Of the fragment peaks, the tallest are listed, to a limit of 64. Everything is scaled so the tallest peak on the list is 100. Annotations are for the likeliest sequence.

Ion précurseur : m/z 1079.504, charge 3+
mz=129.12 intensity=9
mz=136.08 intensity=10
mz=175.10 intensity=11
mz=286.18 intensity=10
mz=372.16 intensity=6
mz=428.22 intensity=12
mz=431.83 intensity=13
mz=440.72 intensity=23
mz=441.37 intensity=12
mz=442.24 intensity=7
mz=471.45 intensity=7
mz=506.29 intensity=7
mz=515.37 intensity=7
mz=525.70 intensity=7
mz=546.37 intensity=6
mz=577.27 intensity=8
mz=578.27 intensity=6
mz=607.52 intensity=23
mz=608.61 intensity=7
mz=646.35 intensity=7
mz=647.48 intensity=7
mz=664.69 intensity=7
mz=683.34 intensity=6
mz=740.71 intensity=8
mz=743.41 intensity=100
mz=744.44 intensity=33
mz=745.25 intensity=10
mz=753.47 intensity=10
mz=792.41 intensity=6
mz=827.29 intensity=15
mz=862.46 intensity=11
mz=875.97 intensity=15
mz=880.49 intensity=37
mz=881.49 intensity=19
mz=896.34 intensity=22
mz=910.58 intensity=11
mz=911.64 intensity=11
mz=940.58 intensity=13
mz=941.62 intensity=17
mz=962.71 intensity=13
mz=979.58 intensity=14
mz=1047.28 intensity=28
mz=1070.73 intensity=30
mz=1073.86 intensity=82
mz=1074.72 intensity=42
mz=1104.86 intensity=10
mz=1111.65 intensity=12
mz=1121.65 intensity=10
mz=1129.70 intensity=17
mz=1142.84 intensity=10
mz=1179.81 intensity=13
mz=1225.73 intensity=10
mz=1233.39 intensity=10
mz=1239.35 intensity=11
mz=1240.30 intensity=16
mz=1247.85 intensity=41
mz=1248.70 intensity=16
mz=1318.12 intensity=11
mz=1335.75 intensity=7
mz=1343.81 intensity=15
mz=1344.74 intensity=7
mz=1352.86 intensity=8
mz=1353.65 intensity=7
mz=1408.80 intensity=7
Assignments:
y1 +R: 175.10
y4 +PVG: 428.22
y5 +S: 515.37
y6 +M: 646.35
y7 +P: 743.41
y7(2+): 372.16
y8 +H: 880.49
y8(2+): 440.72
y9 +V: 979.58
y10(2+) +A: 525.70
y11(2+) +Y: 607.52
b2 +ER: 286.18
b7: 827.29
b8 +N: 941.62
b8(2+): 471.45
b9 +E: 1070.73
b13(2+): 753.47
b15(2+) +NM: 875.97
b16(2+) +A: 911.64
b20(2+): 1129.70
b22(2+) +VH: 1247.85
y8-18: 862.46
b24-18(2+): 1352.86
parent-18(3+): 1073.86
imm Y: 136.08
y7 13C: 744.44
y8 13C: 881.49
ID: ERPISMINEASNYNMASDYAVHPMSPVGR
Probability correct: 0.99
Could also be: none close
Mods: none
Elemental formula: C137H214N40O45S3
Share of listed intensity explained: 58%
Bond coverage: 16 of 28
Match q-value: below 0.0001
From protein: Pleckstrin homology domain containing, family A member 5 (Plekha5, E9Q6H8)
Measured neutral mass: 3235.490 Da

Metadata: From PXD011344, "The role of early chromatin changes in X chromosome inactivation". The biological material was derived from Mus musculus. Recorded for this sample: strain: TX1072 female embryonic stem cell line or derived clone; material: embryonic stem cell nuclear extract; extract: anti-FLAG immunoprecipitation, on-bead digest. The protein sample was treated with trypsin for digestion. Fragmentation: HCD; instrument: Orbitrap Fusion. Fragments were measured at unit resolution, so match them within 0.5 m/z.